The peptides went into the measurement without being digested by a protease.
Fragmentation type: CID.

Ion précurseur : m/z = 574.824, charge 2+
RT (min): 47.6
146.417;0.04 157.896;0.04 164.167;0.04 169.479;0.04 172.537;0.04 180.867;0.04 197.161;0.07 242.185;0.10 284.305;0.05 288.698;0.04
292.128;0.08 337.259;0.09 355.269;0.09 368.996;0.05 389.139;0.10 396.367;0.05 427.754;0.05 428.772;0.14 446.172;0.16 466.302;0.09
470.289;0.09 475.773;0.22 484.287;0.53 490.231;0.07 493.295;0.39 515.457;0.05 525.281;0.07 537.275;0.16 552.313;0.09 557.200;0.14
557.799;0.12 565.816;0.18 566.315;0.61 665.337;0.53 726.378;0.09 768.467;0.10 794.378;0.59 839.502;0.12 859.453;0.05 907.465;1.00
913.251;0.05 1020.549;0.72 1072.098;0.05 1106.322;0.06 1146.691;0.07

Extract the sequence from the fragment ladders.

At charge 2+, a precursor m/z of 574.824 gives a neutral mass of 1147.633 Da.

y series, read from the C-terminus, beginning at water plus a proton (19.018):
y(n) 537.275: +518.257 = a stretch that the mass alone does not identify
y(n) 665.337: +128.062 = Q
y(n) 794.378: +129.041 = E
y(n) 907.465: +113.087 = L/I
y(n) 1020.549: +113.084 = L/I
What remains between the final y ion and the whole peptide (MH+)? 128.09 = K

b ions read from the N-terminal end; the starting point is a proton (1.007):
b2 242.185: +241.178 = a gap that may be K + L/I (this step gives no order)
b3 355.269: +113.084 = L/I
b(n) 768.467: +413.198 = a stretch that the mass alone does not identify
b(n) 839.502: +71.035 = A
Remaining mass between the last b ion and MH+ - H2O: 291.13 = a gap that may be Q + Y (this step gives no order)

Across the two ladders, b 768.467 to the complement of y 537.275: 156.09 = R

Result: KLLEQRA<291.13>, incomplete where a mass is shown. Read L as L or I.

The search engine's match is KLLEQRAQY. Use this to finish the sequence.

QY accounts for the 291.13 gap (calc. 291.122).
Calculated mass 1147.635 Da; observed 1147.633 Da.

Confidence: firm, 99%
Annotated peaks:
b2: 242.185
y2-18: 292.128
b3-18: 337.259
b3: 355.269
b4-18: 466.302
b8-17^2+: 475.773
b8^2+: 484.287
y4: 537.275
parent-18^2+: 565.816
parent-17^2+: 566.315
y5: 665.337
b6: 768.467
y6: 794.378
b7: 839.502
y7: 907.465
y8: 1020.549